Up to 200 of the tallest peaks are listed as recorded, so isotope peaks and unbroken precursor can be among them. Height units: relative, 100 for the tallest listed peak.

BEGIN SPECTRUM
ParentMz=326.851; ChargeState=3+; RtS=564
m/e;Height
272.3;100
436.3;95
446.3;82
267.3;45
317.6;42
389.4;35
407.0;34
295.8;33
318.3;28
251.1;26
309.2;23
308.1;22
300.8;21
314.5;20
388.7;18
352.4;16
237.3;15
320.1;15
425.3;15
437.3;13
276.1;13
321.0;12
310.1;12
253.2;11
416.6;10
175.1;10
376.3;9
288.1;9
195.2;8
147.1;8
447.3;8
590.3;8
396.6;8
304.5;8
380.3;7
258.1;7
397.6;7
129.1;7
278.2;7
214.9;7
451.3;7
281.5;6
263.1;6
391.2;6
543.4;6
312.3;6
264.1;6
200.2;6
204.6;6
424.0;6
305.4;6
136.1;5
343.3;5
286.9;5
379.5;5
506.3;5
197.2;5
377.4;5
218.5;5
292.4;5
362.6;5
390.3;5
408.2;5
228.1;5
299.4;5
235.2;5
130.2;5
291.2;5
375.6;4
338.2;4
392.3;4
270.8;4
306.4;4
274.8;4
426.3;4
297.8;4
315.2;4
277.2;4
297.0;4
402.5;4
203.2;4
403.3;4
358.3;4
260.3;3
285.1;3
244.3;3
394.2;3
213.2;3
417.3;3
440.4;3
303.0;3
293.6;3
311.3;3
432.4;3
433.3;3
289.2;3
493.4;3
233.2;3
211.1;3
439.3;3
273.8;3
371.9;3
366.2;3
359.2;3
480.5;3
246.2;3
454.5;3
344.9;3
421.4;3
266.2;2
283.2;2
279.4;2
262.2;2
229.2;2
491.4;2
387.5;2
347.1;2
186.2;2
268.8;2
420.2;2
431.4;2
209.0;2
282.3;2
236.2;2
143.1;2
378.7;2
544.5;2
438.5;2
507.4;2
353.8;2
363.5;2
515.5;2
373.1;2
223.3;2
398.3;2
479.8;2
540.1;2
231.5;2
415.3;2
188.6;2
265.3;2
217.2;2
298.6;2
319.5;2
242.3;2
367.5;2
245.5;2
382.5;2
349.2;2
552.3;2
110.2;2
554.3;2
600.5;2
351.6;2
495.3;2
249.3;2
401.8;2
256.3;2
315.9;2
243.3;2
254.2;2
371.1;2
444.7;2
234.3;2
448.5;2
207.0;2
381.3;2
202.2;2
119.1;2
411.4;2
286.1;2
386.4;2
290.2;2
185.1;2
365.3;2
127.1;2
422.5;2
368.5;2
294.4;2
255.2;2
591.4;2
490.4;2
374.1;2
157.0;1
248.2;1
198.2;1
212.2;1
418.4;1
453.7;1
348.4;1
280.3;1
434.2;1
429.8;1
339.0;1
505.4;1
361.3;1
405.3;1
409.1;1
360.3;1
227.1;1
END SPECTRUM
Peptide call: VHAAGPGLEK
Confidence: very high
Mods: none; Chemical formula: C43H71N13O13; Intensity explained: 41%; Backbone bonds with an ion: 8 of 9; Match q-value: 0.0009; Precursor neutral mass: 977.531 Da; Order not fixed by the main ion series: V1-H2
Marked peaks:
147.1,y1
276.1,y2
389.4,y3
195.2,y3^2
446.3,y4
272.3,y5^2
300.8,y6^2
237.3,b2
308.1,b3
436.3,b5
267.3,b6^2
590.3,b7
295.8,b7^2
352.4,b8^2
416.6,b9^2
390.3,y3 iso1
437.3,b5 iso1
447.3,y4 iso1
591.4,b7 iso1

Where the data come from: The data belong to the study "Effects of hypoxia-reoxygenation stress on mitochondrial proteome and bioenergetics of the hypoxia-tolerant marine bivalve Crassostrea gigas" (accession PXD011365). Organism of origin: Magallana gigas. The sample: material: gill mitochondria. Protease: trypsin. Fragment ions were generated by CID. Fragments were measured at unit resolution, so match them within 0.5 m/z.